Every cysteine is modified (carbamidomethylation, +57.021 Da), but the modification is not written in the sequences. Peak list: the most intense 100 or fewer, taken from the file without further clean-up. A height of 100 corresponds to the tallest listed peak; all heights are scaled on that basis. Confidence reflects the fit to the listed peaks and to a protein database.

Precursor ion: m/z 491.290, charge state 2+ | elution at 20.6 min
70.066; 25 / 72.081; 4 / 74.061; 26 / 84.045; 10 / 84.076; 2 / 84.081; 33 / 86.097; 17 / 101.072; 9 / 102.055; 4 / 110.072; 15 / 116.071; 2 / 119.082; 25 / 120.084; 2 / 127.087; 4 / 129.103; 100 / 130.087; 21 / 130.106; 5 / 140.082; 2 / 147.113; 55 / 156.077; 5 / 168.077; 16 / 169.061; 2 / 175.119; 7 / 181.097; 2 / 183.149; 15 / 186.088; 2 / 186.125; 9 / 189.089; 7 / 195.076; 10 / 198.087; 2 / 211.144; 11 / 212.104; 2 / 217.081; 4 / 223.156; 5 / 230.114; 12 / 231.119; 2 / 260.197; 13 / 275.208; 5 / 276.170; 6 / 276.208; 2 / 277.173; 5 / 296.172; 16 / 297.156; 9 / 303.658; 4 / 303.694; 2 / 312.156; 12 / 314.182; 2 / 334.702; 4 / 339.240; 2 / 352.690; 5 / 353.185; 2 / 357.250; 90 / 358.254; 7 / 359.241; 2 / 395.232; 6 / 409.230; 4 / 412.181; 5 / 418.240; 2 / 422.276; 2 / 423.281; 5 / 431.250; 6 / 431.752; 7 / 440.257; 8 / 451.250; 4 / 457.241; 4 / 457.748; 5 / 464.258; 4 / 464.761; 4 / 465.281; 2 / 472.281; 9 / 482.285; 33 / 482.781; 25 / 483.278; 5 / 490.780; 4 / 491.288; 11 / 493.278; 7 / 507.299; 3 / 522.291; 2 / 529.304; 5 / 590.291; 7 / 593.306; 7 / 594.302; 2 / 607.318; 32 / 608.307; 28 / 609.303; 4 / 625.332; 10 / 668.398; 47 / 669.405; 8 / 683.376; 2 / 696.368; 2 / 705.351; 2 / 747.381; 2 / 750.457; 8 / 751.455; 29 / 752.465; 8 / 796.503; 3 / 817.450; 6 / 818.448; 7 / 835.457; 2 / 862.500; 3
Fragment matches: y1 at 147.11 | y2 at 260.20 | y3 at 357.25 | y4 at 472.28 | y6 at 668.40 | y6(2+) at 334.70 | y7 at 796.50 | b2 at 186.09 | b3 at 314.18 | b6 at 625.33 | b8 at 835.46 | b8(2+) at 418.24 | y1-H2O at 129.10 | y1-NH3 at 130.09 | y3-H2O at 339.24 | b2-H2O at 168.08 | b2-NH3 at 169.06 | b3-H2O at 296.17 | b3-NH3 at 297.16 | b5-NH3 at 493.28 | b6-H2O at 607.32 | b6-NH3 at 608.31 | b7-NH3 at 705.35 | b7-H2O(2+) at 352.69 | b7-NH3(2+) at 353.19 | b8-H2O at 817.45 | b8-NH3 at 818.45 | b8-H2O(2+) at 409.23 | a1 at 101.07 | prec-H2O(2+) at 482.29 | prec-NH3(2+) at 482.78 | prec(2+) at 491.29 | int. PL-CO at 183.15 | int. GK at 186.13 | int. PL at 211.14 | int. PVD at 312.16 | int. PVDPL at 522.29 | Imm-P at 70.07 | Imm-V at 72.08 | Imm-Q-NH3 at 84.05 | Imm-K-NH3 at 84.08 | Imm-L/I at 86.10 | y1-H2O M+1 at 130.11 | y3 M+1 at 358.25 | prec-NH3(2+) M+1 at 483.28 | y6 M+1 at 669.41
Match: QGKPVDPLK
ID confidence: secure, 99%
Lower-ranked matches: -
PTMs: none | Elemental formula: C44H76N12O13 | Monoisotopic mass: 980.5655 Da | Explained intensity: 70% | Cleavages seen: 6 of 8 | Observed mass: 980.565 Da | Stretches of unproven order: Q1-G2, P4-V5

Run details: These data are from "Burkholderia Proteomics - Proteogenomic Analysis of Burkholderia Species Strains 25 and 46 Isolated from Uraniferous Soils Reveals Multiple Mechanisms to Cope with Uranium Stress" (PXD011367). The sample originates from Burkholderia sp. H5.7(2011). The sample: strain: SRS-46; genome: SAMN08567954; material: cells; treatment: untreated (no uranium); dose: 0 µM uranium; time: 1 day; medium: 4 M medium with 0.04% yeast extract. Enzymatic digestion was performed using trypsin. Spectra were acquired on Q Exactive.